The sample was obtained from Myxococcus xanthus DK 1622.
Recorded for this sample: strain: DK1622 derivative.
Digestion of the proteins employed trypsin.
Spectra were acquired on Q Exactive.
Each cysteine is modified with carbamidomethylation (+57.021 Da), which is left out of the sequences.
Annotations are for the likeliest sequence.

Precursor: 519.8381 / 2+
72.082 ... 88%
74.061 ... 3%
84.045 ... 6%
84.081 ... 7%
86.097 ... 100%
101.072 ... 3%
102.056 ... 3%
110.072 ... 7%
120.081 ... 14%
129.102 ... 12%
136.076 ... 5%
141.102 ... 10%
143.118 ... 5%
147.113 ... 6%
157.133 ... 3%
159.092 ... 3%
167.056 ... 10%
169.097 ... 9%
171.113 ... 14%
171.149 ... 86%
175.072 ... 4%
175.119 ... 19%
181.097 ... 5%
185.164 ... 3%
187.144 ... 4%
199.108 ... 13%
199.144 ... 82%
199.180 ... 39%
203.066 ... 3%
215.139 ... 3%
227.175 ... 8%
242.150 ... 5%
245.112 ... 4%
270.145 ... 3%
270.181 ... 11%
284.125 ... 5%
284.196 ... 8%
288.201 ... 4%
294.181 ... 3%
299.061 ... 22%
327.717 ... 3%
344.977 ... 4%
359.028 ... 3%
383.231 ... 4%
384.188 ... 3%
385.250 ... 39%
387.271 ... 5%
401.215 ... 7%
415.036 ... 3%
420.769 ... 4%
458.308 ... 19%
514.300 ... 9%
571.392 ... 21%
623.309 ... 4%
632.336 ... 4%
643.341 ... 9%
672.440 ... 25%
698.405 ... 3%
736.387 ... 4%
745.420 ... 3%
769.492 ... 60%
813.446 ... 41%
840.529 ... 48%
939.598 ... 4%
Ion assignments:
175.119	y1 +R
288.201	y2 +L
387.271	y3 +V
458.308	y4 +A
571.392	y5 +L
672.440	y6 +T
769.492	y7 +P
385.250	y7 2+
840.529	y8 +A
420.769	y8 2+
939.598	y9 +V
199.144	b2 +VV
270.181	b3 +A
327.717	y6-H2O 2+
171.149	a2
141.102	internal AP-CO
143.118	internal VA-CO
169.097	internal AP
171.113	internal VA
181.097	internal PT-H2O
187.144	internal TL-CO
199.108	internal PT
215.139	internal TL
270.145	internal APT
383.231	internal APTL
72.082	imm V
74.061	imm T
86.097	imm L/I
Sequences that fit:
- VVAPTLAVLR | 0.99
Modifications: none | Formula: C48H87N13O12 | Precursor mass error: +1.9 ppm | Intensity explained: 71% | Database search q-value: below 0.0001 | Protein: Phosphoribosylamine--glycine ligase (purD, Q1D896) | Location: 247-256 | Species: Myxococcus xanthus | Measured neutral mass: 1037.662 Da | Stretches of unproven order: none
Further peaks fit a co-eluting peptide: LIGLEIPER (2+, m/z 520.31): b2 227.175, b3 284.196, y3 401.215, y4 514.300, y5 643.341, y7 813.446